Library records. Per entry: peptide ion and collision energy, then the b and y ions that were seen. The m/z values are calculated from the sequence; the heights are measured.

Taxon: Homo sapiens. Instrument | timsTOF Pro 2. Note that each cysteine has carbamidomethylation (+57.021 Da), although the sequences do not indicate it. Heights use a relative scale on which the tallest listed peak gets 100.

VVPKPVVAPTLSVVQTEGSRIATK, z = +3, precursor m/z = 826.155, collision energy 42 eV
Masse 1027.0862 Int. 100 y20++; Masse 595.3304 Int. 83 y11++
Masse 790.5186 Int. 82 b8; Masse 594.8712 Int. 60 b12++
Masse 545.7962 Int. 60 y10++; Masse 1139.6600 Int. 60 y22++
Masse 494.8131 Int. 52 b10++; Masse 1188.7351 Int. 48 b12
Masse 719.4814 Int. 45 b7; Masse 588.3828 Int. 44 y5
Masse 843.9729 Int. 38 y16++; Masse 978.5599 Int. 37 y19++
Masse 732.4363 Int. 35 y7; Masse 1090.5851 Int. 33 y10
Masse 929.0256 Int. 32 y18++; Masse 1091.1337 Int. 32 y21++
Masse 1101.7030 Int. 31 b11; Masse 1375.7540 Int. 31 y13
Masse 988.6190 Int. 29 b10; Masse 962.5266 Int. 27 y9
Masse 1189.6536 Int. 27 y11; Masse 1115.1519 Int. 13 b22++
Masse 521.3446 Int. 11 b5

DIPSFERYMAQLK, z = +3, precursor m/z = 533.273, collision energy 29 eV
Masse 685.3503 Int. 100 y11++; Masse 636.8239 Int. 72 y10++
Masse 459.2926 Int. 69 y4; Masse 605.7817 Int. 64 b10++
Masse 260.1969 Int. 63 y2; Masse 689.3141 Int. 54 b6
Masse 593.3079 Int. 26 y9++

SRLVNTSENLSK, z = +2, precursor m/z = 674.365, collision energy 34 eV
Masse 347.2289 Int. 100 y3; Masse 461.2718 Int. 77 y4
Masse 758.4155 Int. 70 b7; Masse 677.3464 Int. 69 y6
Masse 1001.5010 Int. 67 b9; Masse 778.3941 Int. 64 y7
Masse 570.3358 Int. 60 b5; Masse 1114.5851 Int. 43 b10
Masse 887.4581 Int. 27 b8; Masse 1104.5895 Int. 27 y10